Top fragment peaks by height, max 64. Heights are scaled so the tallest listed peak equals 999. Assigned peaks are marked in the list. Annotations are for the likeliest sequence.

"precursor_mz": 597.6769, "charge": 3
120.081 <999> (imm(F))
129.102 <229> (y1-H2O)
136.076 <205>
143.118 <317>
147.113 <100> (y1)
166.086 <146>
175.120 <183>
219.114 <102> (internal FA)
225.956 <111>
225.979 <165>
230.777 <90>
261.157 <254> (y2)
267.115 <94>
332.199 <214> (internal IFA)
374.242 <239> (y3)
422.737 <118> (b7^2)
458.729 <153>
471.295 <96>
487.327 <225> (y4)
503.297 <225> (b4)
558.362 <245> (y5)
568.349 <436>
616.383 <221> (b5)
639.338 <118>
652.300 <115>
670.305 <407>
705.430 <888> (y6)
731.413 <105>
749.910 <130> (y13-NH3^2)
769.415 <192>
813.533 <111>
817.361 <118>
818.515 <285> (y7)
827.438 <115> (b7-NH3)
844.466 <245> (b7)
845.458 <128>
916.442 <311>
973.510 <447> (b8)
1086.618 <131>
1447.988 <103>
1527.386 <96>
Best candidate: KFQVLNNEIFAILNK, 0.99
Modifications: none | Elemental formula: C84H135N21O22 | Calculated mass: 1790.0091 Da | Precursor error: -0.1 ppm | Share of listed intensity explained: 57% | Cleavages seen: 10 of 14 | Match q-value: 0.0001 | Stretches of unproven order: K1-V4

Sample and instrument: Sampled organism(s): Scophthalmus maximus. The sample: material: liver lipid droplets; time: 48 hours post-injection; treatment: PBS injection (control). The digesting enzyme was trypsin. Acquisition: HCD on Q Exactive HF.